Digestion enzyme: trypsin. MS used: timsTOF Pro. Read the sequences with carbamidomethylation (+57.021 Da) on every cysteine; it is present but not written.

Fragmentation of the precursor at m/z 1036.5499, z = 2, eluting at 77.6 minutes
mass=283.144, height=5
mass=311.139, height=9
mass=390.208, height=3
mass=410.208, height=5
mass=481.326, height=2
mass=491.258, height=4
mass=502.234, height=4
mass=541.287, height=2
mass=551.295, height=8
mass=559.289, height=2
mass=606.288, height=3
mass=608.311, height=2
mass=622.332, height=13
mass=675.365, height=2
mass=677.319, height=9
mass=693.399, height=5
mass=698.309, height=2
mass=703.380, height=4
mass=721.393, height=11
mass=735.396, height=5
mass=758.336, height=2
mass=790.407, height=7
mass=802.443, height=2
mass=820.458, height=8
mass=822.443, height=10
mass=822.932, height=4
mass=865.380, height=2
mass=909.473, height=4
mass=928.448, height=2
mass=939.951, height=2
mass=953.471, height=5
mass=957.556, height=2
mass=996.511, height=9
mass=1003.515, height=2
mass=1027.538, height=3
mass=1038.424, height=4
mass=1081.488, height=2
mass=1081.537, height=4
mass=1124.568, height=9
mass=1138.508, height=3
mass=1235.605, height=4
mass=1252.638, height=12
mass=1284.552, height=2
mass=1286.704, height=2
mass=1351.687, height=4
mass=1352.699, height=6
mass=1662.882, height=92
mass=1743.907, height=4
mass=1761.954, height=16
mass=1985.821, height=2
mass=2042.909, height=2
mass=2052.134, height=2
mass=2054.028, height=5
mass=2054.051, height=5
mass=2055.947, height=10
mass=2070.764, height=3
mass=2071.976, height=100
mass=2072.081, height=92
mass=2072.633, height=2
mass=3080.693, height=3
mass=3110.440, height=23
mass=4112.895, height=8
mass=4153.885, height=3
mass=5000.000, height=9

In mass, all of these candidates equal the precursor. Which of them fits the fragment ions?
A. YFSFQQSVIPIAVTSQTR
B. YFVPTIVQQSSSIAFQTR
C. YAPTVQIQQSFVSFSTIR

B

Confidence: confident, 99%
Fragment assignments:
551.295  y4
622.332  y5
822.443  y7
909.473  y8
996.511  y9
1124.568  y10
1252.638  y11
1351.687  y12
1662.882  y15
1761.954  y16
311.139  b2
410.208  b3
608.311  b5
721.393  b6
820.458  b7
1235.605  y11-17
822.932  y15-18^2+
703.380  b6-18
802.443  b7-18
283.144  a2
693.399  a6
1027.538  precursor-18^2+
2072.081  precursor
1352.699  y12 isotope